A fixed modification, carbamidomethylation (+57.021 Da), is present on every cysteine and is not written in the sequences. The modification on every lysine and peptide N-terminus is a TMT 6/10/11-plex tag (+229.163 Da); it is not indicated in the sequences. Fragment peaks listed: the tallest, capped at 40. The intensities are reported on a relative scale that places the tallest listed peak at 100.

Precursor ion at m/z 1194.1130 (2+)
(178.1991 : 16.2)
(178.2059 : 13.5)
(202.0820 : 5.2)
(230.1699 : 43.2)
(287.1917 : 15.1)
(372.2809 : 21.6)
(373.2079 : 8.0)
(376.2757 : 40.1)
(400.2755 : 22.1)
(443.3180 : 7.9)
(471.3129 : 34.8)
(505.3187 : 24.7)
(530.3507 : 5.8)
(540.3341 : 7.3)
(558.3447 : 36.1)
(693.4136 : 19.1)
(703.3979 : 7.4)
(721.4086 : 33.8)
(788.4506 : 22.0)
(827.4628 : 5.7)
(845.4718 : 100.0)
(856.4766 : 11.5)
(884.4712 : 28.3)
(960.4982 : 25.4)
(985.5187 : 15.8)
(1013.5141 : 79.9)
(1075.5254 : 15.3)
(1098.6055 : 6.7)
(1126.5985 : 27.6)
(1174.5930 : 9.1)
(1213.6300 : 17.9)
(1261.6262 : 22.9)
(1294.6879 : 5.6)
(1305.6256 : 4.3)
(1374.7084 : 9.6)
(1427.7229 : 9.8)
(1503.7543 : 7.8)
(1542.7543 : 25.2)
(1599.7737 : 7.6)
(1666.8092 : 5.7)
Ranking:
#1 GLASYYEISVDDGPWEK | secure
Modified residues: only the fixed ones; Monoisotopic mass: 2386.2098 Da; Error: +0.7 ppm; Explained intensity: 94%; Protein match: NAD kinase 2, mitochondrial (Nadk2, Q8C5H8); Position in protein: 296-312; Order taken from the database: P14-W15
Marked peaks:
(178.1991 : 16.2) (?)
(178.2059 : 13.5) (?)
(202.0820 : 5.2) (?)
(230.1699 : 43.2) (cleaved tag)
(287.1917 : 15.1) (b1)
(372.2809 : 21.6) (a2)
(373.2079 : 8.0) (?)
(376.2757 : 40.1) (y1)
(400.2755 : 22.1) (b2)
(443.3180 : 7.9) (a3)
(471.3129 : 34.8) (b3)
(505.3187 : 24.7) (y2)
(530.3507 : 5.8) (a4)
(540.3341 : 7.3) (b4-H2O)
(558.3447 : 36.1) (b4)
(693.4136 : 19.1) (a5)
(703.3979 : 7.4) (b5-H2O)
(721.4086 : 33.8) (b5)
(788.4506 : 22.0) (y4)
(827.4628 : 5.7) (y5-H2O)
(845.4718 : 100.0) (y5)
(856.4766 : 11.5) (a6)
(884.4712 : 28.3) (b6)
(960.4982 : 25.4) (y6)
(985.5187 : 15.8) (a7)
(1013.5141 : 79.9) (b7)
(1075.5254 : 15.3) (y7)
(1098.6055 : 6.7) (a8)
(1126.5985 : 27.6) (b8)
(1174.5930 : 9.1) (y8)
(1213.6300 : 17.9) (b9)
(1261.6262 : 22.9) (y9)
(1294.6879 : 5.6) (b10-H2O)
(1305.6256 : 4.3) (?)
(1374.7084 : 9.6) (y10)
(1427.7229 : 9.8) (b11)
(1503.7543 : 7.8) (y11)
(1542.7543 : 25.2) (b12)
(1599.7737 : 7.6) (b13)
(1666.8092 : 5.7) (y12)

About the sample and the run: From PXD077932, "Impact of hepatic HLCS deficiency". The sample under study is from Mus musculus. Sample conditions: run type: fraction series; material: liver; genotype: Hlcs floxed; time: 24 h fasted; tmt mix: eGFP-injected control and iCre-injected Hlcs liver knockout; fraction: 2. Enzyme: trypsin. Acquired on Orbitrap Fusion Lumos with HCD.